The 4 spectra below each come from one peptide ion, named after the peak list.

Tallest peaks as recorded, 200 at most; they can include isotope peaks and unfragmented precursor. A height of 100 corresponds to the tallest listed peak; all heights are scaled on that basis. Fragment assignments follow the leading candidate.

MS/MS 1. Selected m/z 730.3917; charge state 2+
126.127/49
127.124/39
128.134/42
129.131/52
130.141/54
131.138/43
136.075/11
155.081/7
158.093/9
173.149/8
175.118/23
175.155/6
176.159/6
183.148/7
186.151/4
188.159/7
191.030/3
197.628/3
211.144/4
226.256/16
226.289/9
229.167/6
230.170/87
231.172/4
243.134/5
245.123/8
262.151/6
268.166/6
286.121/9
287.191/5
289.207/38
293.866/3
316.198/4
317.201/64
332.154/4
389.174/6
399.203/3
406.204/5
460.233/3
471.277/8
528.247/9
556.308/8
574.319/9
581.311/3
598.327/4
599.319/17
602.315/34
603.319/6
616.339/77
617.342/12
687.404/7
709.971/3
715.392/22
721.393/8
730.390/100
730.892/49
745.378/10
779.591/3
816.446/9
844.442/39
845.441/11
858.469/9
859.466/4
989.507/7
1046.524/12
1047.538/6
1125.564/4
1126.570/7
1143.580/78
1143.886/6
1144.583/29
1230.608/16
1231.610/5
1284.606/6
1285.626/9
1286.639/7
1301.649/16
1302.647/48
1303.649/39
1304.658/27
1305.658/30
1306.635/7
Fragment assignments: {"126.13": "reporter", "127.12": "reporter", "128.13": "reporter", "129.13": "reporter", "130.14": "reporter", "131.14": "reporter", "155.08": "int(PG)", "158.09": "y1-NH3", "175.12": "y1", "183.15": "int(PL-CO)", "211.14": "int(PL)", "230.17": "whole tag", "231.17": "whole tag M+1", "243.13": "int(LE)", "245.12": "y2-NH3", "262.15": "y2", "268.17": "int(PLG)", "286.12": "int(PGM)", "289.21": "a1", "317.20": "b1", "332.15": "y3-NH3", "389.17": "y4-NH3", "399.20": "int(PGML)", "406.20": "y4", "471.28": "b3", "528.25": "int(PGMLE)", "574.32": "a4", "598.33": "y6-H2O", "599.32": "y6-NH3", "602.32": "b4", "603.32": "b4 M+1", "616.34": "y6", "617.34": "y6 M+1", "687.40": "a5", "715.39": "b5", "721.39": "precursor-H2O 2+", "730.39": "precursor 2+", "730.89": "precursor 2+ M+1", "745.38": "y7", "816.45": "a6", "844.44": "b6", "845.44": "b6 M+1", "858.47": "y8", "859.47": "y8 M+1", "989.51": "y9", "1046.52": "y10", "1125.56": "y11-H2O", "1143.58": "y11", "1144.58": "y11 M+1"}
Candidate: [+229.1629]-SPGMLEPLGSSR [99%]
Calculated mass: 1458.7704 Da; Precursor mass error: -1.0 ppm; Bonds covered: 9 of 11

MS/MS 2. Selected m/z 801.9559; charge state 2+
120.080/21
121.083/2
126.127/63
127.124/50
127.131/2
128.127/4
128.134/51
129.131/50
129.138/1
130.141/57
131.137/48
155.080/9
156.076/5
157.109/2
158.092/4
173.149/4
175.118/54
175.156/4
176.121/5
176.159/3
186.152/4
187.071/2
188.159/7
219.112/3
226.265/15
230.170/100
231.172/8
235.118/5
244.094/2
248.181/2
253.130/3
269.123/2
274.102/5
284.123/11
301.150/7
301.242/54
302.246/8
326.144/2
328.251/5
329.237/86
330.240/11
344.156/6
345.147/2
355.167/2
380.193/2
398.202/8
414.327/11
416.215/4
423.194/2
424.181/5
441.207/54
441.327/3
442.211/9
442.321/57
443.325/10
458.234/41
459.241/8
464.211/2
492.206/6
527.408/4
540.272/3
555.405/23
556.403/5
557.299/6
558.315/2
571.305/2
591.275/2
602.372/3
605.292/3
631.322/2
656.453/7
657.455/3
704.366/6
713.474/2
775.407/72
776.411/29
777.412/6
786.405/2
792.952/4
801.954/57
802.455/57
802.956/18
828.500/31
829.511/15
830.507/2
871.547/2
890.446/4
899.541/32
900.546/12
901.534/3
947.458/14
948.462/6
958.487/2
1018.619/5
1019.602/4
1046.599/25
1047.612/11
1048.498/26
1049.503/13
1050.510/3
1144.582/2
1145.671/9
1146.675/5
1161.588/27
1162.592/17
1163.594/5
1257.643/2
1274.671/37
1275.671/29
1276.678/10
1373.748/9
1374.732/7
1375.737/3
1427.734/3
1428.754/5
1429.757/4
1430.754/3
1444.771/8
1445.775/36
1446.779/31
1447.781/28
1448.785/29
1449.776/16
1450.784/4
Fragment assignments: {"120.08": "immonium F", "121.08": "immonium F M+1", "126.13": "reporter", "127.12": "reporter", "127.13": "reporter", "128.13": "reporter", "128.13": "reporter", "129.13": "reporter", "129.14": "reporter", "130.14": "reporter", "131.14": "reporter", "155.08": "int(PG)", "157.11": "y1-H2O", "158.09": "y1-NH3", "175.12": "y1", "176.12": "y1 M+1", "187.07": "int(DA)", "219.11": "int(AF)", "230.17": "whole tag", "231.17": "whole tag M+1", "244.09": "int(GDA)", "274.10": "int(TGD)", "284.12": "int(PGE)", "301.24": "a1", "302.25": "a1 M+1", "329.24": "b1", "330.24": "b1 M+1", "344.16": "y3-NH3", "414.33": "a2", "441.21": "y4-NH3", "442.21": "y4-NH3 M+1", "442.32": "b2", "443.33": "b2 M+1", "458.23": "y4", "459.24": "y4 M+1", "527.41": "a3", "540.27": "y5-NH3", "555.41": "b3", "556.40": "b3 M+1", "557.30": "y5", "656.45": "b4", "657.46": "b4 M+1", "704.37": "y6", "713.47": "b5", "775.41": "y7", "776.41": "y7 M+1", "777.41": "y7 M+2", "792.95": "precursor-H2O 2+", "801.95": "precursor 2+", "802.46": "precursor 2+ M+1", "802.96": "precursor 2+ M+2", "828.50": "b6", "871.55": "a7", "899.54": "b7", "900.55": "b7 M+1", "947.46": "y9", "948.46": "y9 M+1", "1046.60": "b8", "1048.50": "y10", "1049.50": "y10 M+1", "1050.51": "y10 M+2", "1145.67": "b9", "1146.68": "b9 M+1", "1161.59": "y11", "1162.59": "y11 M+1", "1163.59": "y11 M+2", "1257.64": "y12-NH3", "1274.67": "y12", "1275.67": "y12 M+1", "1276.68": "y12 M+2"}
Candidate: [+229.1629]-VIITGDAFVPGER [99%]
Calculated mass: 1601.8980 Da; Precursor mass error: -0.5 ppm; Bonds covered: 10 of 12

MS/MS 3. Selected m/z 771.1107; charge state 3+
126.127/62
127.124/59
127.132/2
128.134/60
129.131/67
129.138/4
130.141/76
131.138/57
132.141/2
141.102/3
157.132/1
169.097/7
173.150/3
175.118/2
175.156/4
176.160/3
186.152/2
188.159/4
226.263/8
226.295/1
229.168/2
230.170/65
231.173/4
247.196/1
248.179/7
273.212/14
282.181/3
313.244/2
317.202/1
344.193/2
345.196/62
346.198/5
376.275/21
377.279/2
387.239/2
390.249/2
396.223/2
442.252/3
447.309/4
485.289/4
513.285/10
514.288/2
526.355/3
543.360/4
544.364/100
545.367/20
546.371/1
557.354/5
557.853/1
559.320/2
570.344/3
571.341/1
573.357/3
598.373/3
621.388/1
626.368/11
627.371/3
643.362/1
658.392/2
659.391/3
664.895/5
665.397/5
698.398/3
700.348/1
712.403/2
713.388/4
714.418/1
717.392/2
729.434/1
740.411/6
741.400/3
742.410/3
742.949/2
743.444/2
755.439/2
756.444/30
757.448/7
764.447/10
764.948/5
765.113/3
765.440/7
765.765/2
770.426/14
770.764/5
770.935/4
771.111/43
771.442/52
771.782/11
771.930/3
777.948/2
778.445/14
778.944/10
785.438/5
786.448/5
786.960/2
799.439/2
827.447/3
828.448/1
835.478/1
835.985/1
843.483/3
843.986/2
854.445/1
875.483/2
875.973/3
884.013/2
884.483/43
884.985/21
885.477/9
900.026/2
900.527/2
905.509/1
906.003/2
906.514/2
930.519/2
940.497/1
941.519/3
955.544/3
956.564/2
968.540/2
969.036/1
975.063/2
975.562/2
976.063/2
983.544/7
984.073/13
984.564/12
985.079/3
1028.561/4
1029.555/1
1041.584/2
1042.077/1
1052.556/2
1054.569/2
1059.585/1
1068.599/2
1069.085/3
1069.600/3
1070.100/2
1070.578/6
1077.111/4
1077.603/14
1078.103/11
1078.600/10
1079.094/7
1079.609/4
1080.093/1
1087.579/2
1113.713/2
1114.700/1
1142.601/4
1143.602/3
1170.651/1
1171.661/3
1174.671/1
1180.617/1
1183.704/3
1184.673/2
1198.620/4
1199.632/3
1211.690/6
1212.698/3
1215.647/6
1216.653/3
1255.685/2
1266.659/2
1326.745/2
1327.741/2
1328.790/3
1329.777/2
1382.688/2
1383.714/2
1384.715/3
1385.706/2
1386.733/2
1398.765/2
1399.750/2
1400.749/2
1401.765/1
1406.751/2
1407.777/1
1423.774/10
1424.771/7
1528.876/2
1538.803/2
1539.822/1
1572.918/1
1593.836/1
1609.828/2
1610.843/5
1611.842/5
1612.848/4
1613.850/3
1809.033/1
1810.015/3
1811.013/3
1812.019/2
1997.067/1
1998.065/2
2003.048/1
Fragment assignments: {"126.13": "reporter", "127.12": "reporter", "127.13": "reporter", "128.13": "reporter", "129.13": "reporter", "129.14": "reporter", "130.14": "reporter", "131.14": "reporter", "132.14": "reporter M+1", "141.10": "int(PA-CO)", "169.10": "int(PA)", "230.17": "whole tag", "231.17": "whole tag M+1", "282.18": "int(PAL)", "317.20": "a1", "345.20": "b1", "346.20": "b1 M+1", "376.28": "y1", "377.28": "y1 M+1", "396.22": "int(PALN)", "442.25": "b2", "447.31": "y2", "485.29": "a3", "513.29": "b3", "514.29": "b3 M+1", "526.36": "y3-H2O", "544.36": "y3", "545.37": "y3 M+1", "546.37": "y3 M+2", "557.35": "y6 2+", "557.85": "y6 2+ M+1", "570.34": "int(K[+229.1629]PD)", "573.36": "int(SQK[+229.1629])", "598.37": "a4", "621.39": "y7 2+", "626.37": "b4", "627.37": "b4 M+1", "659.39": "y4", "664.90": "y8 2+", "665.40": "y8 2+ M+1", "698.40": "int(QK[+229.1629]PD)", "740.41": "b5", "742.95": "y10 2+", "743.44": "y10 2+ M+1", "756.44": "y5", "757.45": "y5 M+1", "765.11": "precursor-H2O 3+", "765.44": "precursor-NH3 3+", "771.11": "precursor 3+", "771.44": "precursor 3+ M+1", "771.78": "precursor 3+ M+2", "777.95": "y11-NH3 2+", "778.45": "b11 2+", "778.94": "b11 2+ M+1", "827.45": "b6", "828.45": "b6 M+1", "843.48": "y12 2+", "843.99": "y12 2+ M+1", "875.48": "b13-H2O 2+", "875.97": "b13-NH3 2+", "884.48": "b7", "900.03": "y13 2+", "900.53": "y13 2+ M+1", "955.54": "a8", "968.54": "b15 2+", "969.04": "b15 2+ M+1", "975.06": "y15-H2O 2+", "975.56": "y15-H2O 2+ M+1", "976.06": "y15-H2O 2+ M+2", "983.54": "b8", "984.07": "y15 2+", "1052.56": "b9-H2O", "1070.58": "b9", "1113.71": "y6", "1180.62": "b10-H2O", "1198.62": "b10", "1199.63": "b10 M+1", "1328.79": "y8"}
Candidate: [+229.1629]-DPALNSGVSQK[+229.1629]PDPAK[+229.1629] [99%]
Calculated mass: 2310.3152 Da; Precursor mass error: -2.1 ppm; Bonds covered: 15 of 15

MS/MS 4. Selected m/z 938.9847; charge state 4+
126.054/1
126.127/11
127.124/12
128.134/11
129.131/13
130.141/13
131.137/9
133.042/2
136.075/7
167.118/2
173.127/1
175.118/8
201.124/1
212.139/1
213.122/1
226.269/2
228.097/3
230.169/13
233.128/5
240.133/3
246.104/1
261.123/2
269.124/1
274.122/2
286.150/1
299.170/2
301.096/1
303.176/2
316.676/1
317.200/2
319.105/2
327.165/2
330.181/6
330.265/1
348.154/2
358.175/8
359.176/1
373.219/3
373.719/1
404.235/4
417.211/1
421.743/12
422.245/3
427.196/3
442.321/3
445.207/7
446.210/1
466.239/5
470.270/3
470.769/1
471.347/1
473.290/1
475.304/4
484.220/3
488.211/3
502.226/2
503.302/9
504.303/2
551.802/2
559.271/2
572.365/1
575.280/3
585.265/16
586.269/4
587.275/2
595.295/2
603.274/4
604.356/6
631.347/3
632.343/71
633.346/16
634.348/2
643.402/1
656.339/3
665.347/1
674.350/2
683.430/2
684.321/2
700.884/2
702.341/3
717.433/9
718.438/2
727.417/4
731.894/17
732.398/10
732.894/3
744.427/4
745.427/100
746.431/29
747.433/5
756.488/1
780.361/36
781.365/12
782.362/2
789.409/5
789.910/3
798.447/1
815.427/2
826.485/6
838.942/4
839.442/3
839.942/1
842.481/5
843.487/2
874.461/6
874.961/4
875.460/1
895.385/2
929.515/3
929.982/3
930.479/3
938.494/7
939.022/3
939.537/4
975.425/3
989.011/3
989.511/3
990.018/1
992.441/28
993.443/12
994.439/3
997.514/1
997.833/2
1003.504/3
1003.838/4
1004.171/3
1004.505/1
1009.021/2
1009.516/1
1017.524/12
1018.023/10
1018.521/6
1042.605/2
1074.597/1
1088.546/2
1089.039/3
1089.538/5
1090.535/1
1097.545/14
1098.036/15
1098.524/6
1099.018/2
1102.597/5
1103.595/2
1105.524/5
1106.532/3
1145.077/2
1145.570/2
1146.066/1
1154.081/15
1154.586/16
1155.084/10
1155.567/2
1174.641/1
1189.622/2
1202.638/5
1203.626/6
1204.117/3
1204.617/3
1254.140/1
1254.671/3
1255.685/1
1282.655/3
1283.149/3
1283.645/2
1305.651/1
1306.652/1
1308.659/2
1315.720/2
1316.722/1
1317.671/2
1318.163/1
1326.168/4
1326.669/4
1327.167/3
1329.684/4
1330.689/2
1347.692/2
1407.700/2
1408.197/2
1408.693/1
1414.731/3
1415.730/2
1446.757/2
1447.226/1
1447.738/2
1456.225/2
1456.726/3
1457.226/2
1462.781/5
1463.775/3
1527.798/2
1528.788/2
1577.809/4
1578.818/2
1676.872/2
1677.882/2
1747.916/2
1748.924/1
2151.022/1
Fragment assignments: {"126.13": "reporter", "127.12": "reporter", "128.13": "reporter", "129.13": "reporter", "130.14": "reporter", "131.14": "reporter", "133.04": "immonium C(cam)", "136.08": "immonium Y", "173.13": "int(TV-CO)", "175.12": "y1", "201.12": "int(TV)", "230.17": "whole tag", "233.13": "int(PY-CO)", "261.12": "int(PY)", "274.12": "int(LC[+57.0215])", "286.15": "y2-NH3", "299.17": "int(QAV)", "301.10": "int(C[+57.0215]GT-H2O)", "303.18": "y2", "317.20": "b1", "319.11": "int(C[+57.0215]GT)", "348.15": "int(PYS)", "358.18": "int(PPY)", "359.18": "int(PPY) M+1", "404.24": "b2", "445.21": "int(PPYS)", "446.21": "int(PPYS) M+1", "466.24": "y3", "471.35": "int(K[+229.1629]L)", "473.29": "int(DK[+229.1629])", "475.30": "a3", "488.21": "y8-NH3 2+", "502.23": "int(PPYSG)", "503.30": "b3", "504.30": "b3 M+1", "603.27": "int(PPYSGT)", "632.34": "b4", "633.35": "b4 M+1", "634.35": "b4 M+2", "683.43": "int(DK[+229.1629]LP)", "717.43": "a5", "718.44": "a5 M+1", "727.42": "b5-H2O", "731.89": "y10 2+", "732.40": "y10 2+ M+1", "732.89": "y10 2+ M+2", "745.43": "b5", "746.43": "b5 M+1", "747.43": "b5 M+2", "780.36": "y6", "781.37": "y6 M+1", "782.36": "y6 M+2", "789.41": "y11 2+", "789.91": "y11 2+ M+1", "838.94": "y12 2+", "839.44": "y12 2+ M+1", "839.94": "y12 2+ M+2", "842.48": "b6", "843.49": "b6 M+1", "874.46": "y13 2+", "874.96": "y13 2+ M+1", "875.46": "y13 2+ M+2", "895.39": "y7", "929.98": "y14-NH3 2+", "930.48": "y14-NH3 2+ M+1", "975.43": "y8-NH3", "989.01": "y15 2+", "989.51": "y15 2+ M+1", "990.02": "y15 2+ M+2", "992.44": "y8", "993.44": "y8 M+1", "994.44": "y8 M+2", "1003.50": "y25 3+", "1003.84": "y25 3+ M+1", "1004.17": "y25 3+ M+2", "1004.51": "y25 3+ M+3", "1009.02": "y16-NH3 2+", "1009.52": "y16-NH3 2+ M+1", "1017.52": "y16 2+", "1018.02": "y16 2+ M+1", "1018.52": "y16 2+ M+2", "1074.60": "a8", "1088.55": "y17-H2O 2+", "1089.04": "y17-H2O 2+ M+1", "1089.54": "y17-H2O 2+ M+2", "1097.55": "y17 2+", "1102.60": "b8", "1103.60": "b8 M+1", "1105.52": "y9", "1106.53": "y9 M+1", "1145.08": "y18-H2O 2+", "1145.57": "y18-NH3 2+", "1146.07": "y18-NH3 2+ M+1", "1154.08": "y18 2+", "1154.59": "y18 2+ M+1", "1155.08": "y18 2+ M+2", "1189.62": "b9", "1203.63": "y19 2+", "1204.12": "y19 2+ M+1", "1204.62": "y19 2+ M+2", "1254.14": "y20 2+", "1282.66": "y21 2+", "1283.15": "y21 2+ M+1", "1283.65": "y21 2+ M+2", "1326.17": "y22 2+", "1326.67": "y22 2+ M+1", "1327.17": "y22 2+ M+2", "1329.68": "b11-H2O", "1330.69": "b11-H2O M+1", "1347.69": "b11", "1407.70": "y23 2+", "1408.20": "y23 2+ M+1", "1408.69": "y23 2+ M+2", "1446.76": "b12", "1447.23": "y24-H2O 2+", "1447.74": "y24-H2O 2+ M+1", "1456.23": "y24 2+", "1456.73": "y24 2+ M+1", "1457.23": "y24 2+ M+2", "1462.78": "y10", "1463.78": "y10 M+1", "1577.81": "y11", "1578.82": "y11 M+1", "1676.87": "y12", "1677.88": "y12 M+1", "1747.92": "y13", "1748.92": "y13 M+1"}
Candidate: [+229.1629]-SSVELPPYSGTVLC[+57.0215]GTQAVDK[+229.1629]LPDGQEYQR [99%]
Calculated mass: 3751.9133 Da; Precursor mass error: -1.0 ppm; Bonds covered: 26 of 29

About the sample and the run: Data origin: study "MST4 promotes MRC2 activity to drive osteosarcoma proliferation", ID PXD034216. This one is from Homo sapiens. Proteins were cut into peptides with trypsin. The mass spectrometer used was Orbitrap Fusion, with HCD as the fragmentation method.